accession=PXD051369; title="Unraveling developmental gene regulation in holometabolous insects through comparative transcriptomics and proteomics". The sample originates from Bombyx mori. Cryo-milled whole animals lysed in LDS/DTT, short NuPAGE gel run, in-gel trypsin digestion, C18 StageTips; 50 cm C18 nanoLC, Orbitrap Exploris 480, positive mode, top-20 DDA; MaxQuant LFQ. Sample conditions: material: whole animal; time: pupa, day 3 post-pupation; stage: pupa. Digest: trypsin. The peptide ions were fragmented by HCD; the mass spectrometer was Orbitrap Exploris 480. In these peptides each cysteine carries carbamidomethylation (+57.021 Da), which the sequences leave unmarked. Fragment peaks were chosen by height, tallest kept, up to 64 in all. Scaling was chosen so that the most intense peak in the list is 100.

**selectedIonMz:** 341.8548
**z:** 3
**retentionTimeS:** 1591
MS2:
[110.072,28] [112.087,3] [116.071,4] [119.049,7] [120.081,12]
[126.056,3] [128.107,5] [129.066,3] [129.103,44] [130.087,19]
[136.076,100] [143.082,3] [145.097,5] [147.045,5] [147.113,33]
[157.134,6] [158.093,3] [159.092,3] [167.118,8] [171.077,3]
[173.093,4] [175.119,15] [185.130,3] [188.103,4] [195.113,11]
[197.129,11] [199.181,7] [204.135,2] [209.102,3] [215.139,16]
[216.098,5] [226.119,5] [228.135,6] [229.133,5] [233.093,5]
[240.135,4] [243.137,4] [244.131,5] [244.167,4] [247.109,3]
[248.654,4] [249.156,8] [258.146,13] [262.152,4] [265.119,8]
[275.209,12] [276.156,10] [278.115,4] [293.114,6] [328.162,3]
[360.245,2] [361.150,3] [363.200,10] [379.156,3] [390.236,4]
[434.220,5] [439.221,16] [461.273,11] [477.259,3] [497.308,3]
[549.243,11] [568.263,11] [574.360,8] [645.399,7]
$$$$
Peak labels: y1 at 147.113; y2 at 275.209; y3 at 390.236; y4 at 461.273; y5 at 574.360; y6 at 645.399; b2 at 278.115; b8(2+) at 439.221; y1-H2O at 129.103; y1-NH3 at 130.087; b3-H2O at 361.150; Imm-Y at 136.076
Match: YNTALADKK
Posterior probability: 99%
PTMs: none | Elemental formula: C45H74N12O15 | Calculated monoisotopic mass: 1022.5397 Da | Error: +2.8 ppm | Explained intensity: 45% | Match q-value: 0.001 | From protein: Lamin Dm0 (101743323, A0A8R1WPW6) | Protein's organism: Bombyx mori | Measured neutral mass: 1022.543 Da